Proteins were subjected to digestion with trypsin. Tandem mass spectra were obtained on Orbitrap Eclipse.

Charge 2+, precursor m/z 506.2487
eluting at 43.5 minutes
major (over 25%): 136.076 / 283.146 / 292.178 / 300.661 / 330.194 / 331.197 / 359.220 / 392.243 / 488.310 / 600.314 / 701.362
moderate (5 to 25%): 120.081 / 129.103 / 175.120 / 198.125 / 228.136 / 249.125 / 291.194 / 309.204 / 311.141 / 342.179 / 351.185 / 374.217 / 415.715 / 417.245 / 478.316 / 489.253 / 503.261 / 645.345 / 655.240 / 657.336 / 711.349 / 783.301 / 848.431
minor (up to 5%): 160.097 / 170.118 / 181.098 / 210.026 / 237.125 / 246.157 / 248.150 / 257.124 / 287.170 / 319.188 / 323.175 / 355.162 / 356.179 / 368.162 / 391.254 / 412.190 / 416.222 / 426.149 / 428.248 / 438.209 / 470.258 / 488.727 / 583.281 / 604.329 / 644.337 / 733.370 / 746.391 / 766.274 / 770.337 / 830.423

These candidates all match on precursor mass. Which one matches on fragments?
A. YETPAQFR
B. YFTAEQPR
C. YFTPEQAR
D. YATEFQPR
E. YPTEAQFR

C; YFTPEQAR.

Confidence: 99%
Fragment assignments:
120.081,Imm-F
136.076,Imm-Y
175.120,y1
246.157,y2
249.125,int. FT
283.146,a2
300.661,y5++
311.141,b2
342.179,y6-H2O++
351.185,y6++
355.162,int. PEQ
374.217,y3
412.190,b3
415.715,y7-H2O++
503.261,y4
583.281,y5-NH3
600.314,y5
701.362,y6
830.423,y7-H2O
848.431,y7